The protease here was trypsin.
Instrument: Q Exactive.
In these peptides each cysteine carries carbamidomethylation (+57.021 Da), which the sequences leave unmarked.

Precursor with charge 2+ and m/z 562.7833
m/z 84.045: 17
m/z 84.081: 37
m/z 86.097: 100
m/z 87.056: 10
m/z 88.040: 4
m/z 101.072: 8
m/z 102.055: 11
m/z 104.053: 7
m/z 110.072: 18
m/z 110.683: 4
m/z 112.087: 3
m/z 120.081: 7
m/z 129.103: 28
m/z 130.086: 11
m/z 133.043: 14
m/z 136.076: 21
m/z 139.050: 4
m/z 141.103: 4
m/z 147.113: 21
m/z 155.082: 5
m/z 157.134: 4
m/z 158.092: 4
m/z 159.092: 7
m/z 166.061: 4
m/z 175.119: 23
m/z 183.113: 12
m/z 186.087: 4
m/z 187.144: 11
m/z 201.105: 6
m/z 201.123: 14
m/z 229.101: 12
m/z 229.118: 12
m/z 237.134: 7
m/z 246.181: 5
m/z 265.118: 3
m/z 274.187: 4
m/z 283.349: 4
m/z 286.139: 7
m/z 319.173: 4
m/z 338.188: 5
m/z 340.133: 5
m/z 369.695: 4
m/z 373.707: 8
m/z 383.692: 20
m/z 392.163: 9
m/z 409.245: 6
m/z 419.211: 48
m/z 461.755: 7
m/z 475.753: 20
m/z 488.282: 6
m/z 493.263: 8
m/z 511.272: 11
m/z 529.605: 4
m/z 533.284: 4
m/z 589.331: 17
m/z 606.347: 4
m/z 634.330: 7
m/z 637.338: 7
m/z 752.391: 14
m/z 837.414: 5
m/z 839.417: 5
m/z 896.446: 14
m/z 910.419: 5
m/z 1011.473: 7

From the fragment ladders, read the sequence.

Precursor m/z = 562.7833, charge = 2+, neutral mass = 1123.552 Da.

Starting from water plus a proton (19.018), the y series reads from the C-terminus:
y1 175.119: +156.101 = R
y ion 488.282: +313.163 = a stretch that the mass alone does not identify
y ion 589.331: +101.049 = T
y ion 752.391: +163.060 = Y
y ion 839.417: +87.026 = S
y ion 896.446: +57.029 = G
y ion 1011.473: +115.027 = D
Whole peptide (MH+) minus the last y ion: 113.09 = L/I

b series | from N-terminus | start H+ (1.007):
b2 229.118: +228.111 = a gap that fits D + L/I, or E + V, or M + P (order open)
b3 286.139: +57.021 = G

That gives LDGSYT[313.163]R; these steps do not settle the rest. I and L are not distinguished.

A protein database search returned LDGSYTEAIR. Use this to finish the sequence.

313.163 = EAI (calculated 313.164)
Its calculated mass is 1123.551 Da, and the precursor gives 1123.552.

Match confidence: almost certain, 99%
Explained peaks: 86.097 imm. L/I, 175.119 y1, 136.076 imm. Y, 589.331 y5, 84.045 imm. E-H2O, 752.391 y6, 201.123 a2, 896.446 y8, 229.118 b2, 102.055 imm. E, 286.139 b3, 1011.473 y9, 488.282 y4, 839.417 y7, 88.040 imm. D, 158.092 y1-NH3, 112.087 imm. R-NH3